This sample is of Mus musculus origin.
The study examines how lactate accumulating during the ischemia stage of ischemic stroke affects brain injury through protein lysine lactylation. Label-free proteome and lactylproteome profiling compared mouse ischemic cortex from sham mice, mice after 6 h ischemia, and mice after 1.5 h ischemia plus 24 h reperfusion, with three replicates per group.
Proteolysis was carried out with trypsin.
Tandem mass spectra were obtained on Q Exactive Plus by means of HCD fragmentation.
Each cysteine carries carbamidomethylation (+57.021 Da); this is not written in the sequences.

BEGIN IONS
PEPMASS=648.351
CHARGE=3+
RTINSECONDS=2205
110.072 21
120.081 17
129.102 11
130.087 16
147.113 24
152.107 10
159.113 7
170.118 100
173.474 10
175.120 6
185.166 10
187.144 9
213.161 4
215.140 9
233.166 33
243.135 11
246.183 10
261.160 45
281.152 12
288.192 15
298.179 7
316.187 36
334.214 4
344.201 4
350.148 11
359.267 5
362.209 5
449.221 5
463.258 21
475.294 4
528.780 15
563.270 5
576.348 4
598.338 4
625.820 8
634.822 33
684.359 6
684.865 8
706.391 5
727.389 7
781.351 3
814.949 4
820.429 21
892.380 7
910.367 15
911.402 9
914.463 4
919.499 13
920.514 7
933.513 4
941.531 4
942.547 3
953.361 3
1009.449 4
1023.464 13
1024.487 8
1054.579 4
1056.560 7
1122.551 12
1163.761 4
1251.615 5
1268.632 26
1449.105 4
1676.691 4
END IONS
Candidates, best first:
1. TK(hib)FLVPDHVNMSELVK (prob. 90%)
PTMs: hydroxyisobutyrylation on K2
Formula: C88H143N21O26S
Calculated mass: 1942.0234 Da
Taxon: Mus musculus
Observed mass: 1942.031 Da
Marked peaks: 110.072 immonium H, 120.081 immonium F, 129.102 y1-H2O, 130.087 y1-NH3, 147.113 y1, 185.166 internal-LV-CO, 213.161 internal-LV, 215.140 internal-EL-CO, 233.166 internal-FL-CO, 243.135 internal-EL, 246.183 y2, 261.160 internal-FL, 288.192 a2, 298.179 b2-H2O, 316.187 b2, 334.214 internal-K(hib)F-CO, 350.148 internal-PDH, 359.267 y3, 362.209 internal-K(hib)F, 449.221 internal-VPDH, 463.258 b3, 475.294 internal-K(hib)FL, 528.780 y9++, 576.348 b4, 625.820 y11-H2O++, 634.822 y11++, 684.359 y12++, 684.865 b11++, 706.391 y6, 820.429 y7, 919.499 y8, 1056.560 y9, 1251.615 y11-NH3, 1268.632 y11